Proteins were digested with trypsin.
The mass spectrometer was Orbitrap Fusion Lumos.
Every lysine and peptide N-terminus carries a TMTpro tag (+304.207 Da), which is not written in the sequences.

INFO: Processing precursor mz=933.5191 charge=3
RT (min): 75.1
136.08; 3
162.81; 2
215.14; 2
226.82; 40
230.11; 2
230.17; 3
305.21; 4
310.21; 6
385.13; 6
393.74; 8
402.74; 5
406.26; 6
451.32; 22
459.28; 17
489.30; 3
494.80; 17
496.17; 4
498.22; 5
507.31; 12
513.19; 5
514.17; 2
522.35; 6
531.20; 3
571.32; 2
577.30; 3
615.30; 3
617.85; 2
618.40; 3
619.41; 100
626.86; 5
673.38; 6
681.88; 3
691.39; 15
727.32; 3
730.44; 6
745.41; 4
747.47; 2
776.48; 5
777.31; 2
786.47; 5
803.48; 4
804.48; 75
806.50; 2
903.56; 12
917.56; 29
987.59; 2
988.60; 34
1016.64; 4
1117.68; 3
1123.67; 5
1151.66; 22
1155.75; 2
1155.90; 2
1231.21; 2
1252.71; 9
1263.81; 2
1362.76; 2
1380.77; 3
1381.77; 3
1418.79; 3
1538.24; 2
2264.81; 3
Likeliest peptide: TTPSIIAYTQDGETLVGQPAK
How sure: 95%
Other possibilities: nothing close
Elemental formula: C112[13C]14H206N26[15N]4O40 | Precursor mass error: -0.1 ppm | Intensity explained: 71% | Backbone bonds with an ion: 16 of 20 | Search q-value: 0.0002 | Precursor neutral mass: 2797.535 Da | Stretches of unproven order: P3-S4, D11-E13, V16-G17
Peak assignments:
136.08; 3 = imm Y
162.81; 2 = unknown
215.14; 2 = int TL
226.82; 40 = unknown
230.11; 2 = int TQ
230.17; 3 = unknown
305.21; 4 = whole tag
310.21; 6 = y3++
385.13; 6 = unknown
393.74; 8 = unknown
402.74; 5 = unknown
406.26; 6 = b1+
451.32; 22 = y1+
459.28; 17 = unknown
489.30; 3 = b2-H2O+
494.80; 17 = unknown
496.17; 4 = unknown
498.22; 5 = unknown
507.31; 12 = b2+
513.19; 5 = unknown
514.17; 2 = unknown
522.35; 6 = y2+
531.20; 3 = unknown
571.32; 2 = unknown
577.30; 3 = unknown
615.30; 3 = unknown
617.85; 2 = unknown
618.40; 3 = unknown
619.41; 100 = y3+
626.86; 5 = unknown
673.38; 6 = b4-H2O+
681.88; 3 = unknown
691.39; 15 = b4+
727.32; 3 = unknown
730.44; 6 = y4-NH3+
745.41; 4 = unknown
747.47; 2 = y4+
776.48; 5 = a5+
777.31; 2 = unknown
786.47; 5 = b5-H2O+
803.48; 4 = unknown
804.48; 75 = b5+
806.50; 2 = unknown
903.56; 12 = y6+
917.56; 29 = b6+
987.59; 2 = unknown
988.60; 34 = b7+
1016.64; 4 = y7+
1117.68; 3 = y8+
1123.67; 5 = a8+
1151.66; 22 = b8+
1155.75; 2 = unknown
1155.90; 2 = unknown
1231.21; 2 = unknown
1252.71; 9 = b9+
1263.81; 2 = unknown
1362.76; 2 = b10-H2O+
1380.77; 3 = b10+
1381.77; 3 = b10+ isotope
1418.79; 3 = y11+
1538.24; 2 = unknown
2264.81; 3 = unknown